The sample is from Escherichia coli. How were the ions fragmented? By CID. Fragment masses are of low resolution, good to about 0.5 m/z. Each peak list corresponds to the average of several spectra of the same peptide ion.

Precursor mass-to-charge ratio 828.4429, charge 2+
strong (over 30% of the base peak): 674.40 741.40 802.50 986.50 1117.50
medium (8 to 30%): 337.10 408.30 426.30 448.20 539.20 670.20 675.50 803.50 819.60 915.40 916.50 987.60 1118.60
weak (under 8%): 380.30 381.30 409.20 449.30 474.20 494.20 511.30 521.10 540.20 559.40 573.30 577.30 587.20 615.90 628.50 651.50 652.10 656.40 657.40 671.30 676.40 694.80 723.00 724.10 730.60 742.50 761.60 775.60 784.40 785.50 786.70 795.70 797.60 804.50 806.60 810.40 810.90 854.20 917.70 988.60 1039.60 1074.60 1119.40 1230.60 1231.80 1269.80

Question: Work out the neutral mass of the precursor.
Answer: Computed: 1654.871 Da. Method: (m/z − 1.00728) × 2.

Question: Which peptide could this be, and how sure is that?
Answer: {"Q(-17.03)GVSALMALKPETATR": "99%"}

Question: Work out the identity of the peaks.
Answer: {"448.20": "y4+", "577.30": "y5+", "674.40": "y6+", "802.50": "y7+", "915.40": "y8+", "986.50": "y9+", "1117.50": "y10+", "1230.60": "y11+", "426.30": "b5+", "539.20": "b6+", "670.20": "b7+", "741.40": "b8+", "784.40": "y7-H2O+", "337.10": "b4-H2O+", "408.30": "b5-H2O+", "521.10": "b6-H2O+", "511.30": "a6+", "819.60": "prec-H2O++", "449.30": "y4+ 13C", "540.20": "b6+ 13C", "671.30": "b7+ 13C", "675.50": "y6+ 13C", "742.50": "b8+ 13C", "803.50": "y7+ 13C", "916.50": "y8+ 13C", "987.60": "y9+ 13C", "1118.60": "y10+ 13C"}